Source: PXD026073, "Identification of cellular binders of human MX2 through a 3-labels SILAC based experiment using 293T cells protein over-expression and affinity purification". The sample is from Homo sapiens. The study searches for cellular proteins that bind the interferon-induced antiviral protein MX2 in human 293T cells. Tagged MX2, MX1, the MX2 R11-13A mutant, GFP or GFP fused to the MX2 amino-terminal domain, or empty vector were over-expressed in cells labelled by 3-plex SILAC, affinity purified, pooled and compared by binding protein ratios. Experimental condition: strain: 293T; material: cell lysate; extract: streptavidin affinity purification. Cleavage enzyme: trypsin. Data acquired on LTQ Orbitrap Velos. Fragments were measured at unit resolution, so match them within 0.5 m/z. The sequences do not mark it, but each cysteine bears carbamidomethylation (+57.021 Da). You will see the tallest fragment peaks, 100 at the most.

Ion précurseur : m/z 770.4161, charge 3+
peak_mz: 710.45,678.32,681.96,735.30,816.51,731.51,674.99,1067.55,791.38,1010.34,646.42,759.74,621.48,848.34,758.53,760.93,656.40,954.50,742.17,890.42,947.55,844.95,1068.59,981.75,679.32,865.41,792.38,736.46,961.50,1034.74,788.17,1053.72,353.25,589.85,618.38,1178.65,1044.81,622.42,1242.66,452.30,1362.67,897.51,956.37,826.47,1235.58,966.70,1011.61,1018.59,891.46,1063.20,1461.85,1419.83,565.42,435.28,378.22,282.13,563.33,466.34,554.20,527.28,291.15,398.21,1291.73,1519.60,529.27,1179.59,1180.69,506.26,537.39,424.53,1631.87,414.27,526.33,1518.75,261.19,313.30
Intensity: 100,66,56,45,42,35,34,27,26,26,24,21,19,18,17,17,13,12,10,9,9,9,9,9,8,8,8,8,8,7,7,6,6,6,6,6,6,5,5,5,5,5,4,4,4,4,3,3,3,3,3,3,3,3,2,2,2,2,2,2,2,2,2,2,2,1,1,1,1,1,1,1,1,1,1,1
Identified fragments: nothing assigned
Suggested sequence: not identified
Measured neutral mass: 2308.226 Da